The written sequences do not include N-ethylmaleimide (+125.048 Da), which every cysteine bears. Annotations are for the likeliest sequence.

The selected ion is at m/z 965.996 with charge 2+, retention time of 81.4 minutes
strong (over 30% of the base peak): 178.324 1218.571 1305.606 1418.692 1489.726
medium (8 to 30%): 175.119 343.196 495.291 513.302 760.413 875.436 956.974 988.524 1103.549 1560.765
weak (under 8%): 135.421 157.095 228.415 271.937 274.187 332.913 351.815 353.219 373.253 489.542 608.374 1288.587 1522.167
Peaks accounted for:
175.12  y1 +R
274.19  y2 +V
373.25  y3 +V
760.41  y6 +QMQ
875.44  y7 +D
988.52  y8 +I
1103.55  y9 +D
1218.57  y10 +D
1305.61  y11 +S
1418.69  y12 +L
1489.73  y13 +A
1560.77  y14 +A
157.10  b2 +VG
513.30  b6
1288.59  y11-NH3
353.22  b4-H2O
495.29  b6-H2O
608.37  b7-H2O
343.20  int(GTLA)
Top hit: VGTLAALSDDIDQMQVVR (near certain)
Mods: none

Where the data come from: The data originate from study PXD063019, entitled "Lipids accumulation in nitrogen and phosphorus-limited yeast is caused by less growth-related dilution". The study's record names Yarrowia lipolytica and Rhodotorula toruloides. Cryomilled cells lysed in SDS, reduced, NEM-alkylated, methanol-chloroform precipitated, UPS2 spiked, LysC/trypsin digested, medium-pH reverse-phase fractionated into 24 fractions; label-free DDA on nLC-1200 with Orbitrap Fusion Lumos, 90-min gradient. Experimental condition: strain: IFO0880; material: cells; method: label-free data-dependent acquisition, Orbitrap Fusion Lumos. The proteins underwent trypsin digestion. Fragmentation type: HCD.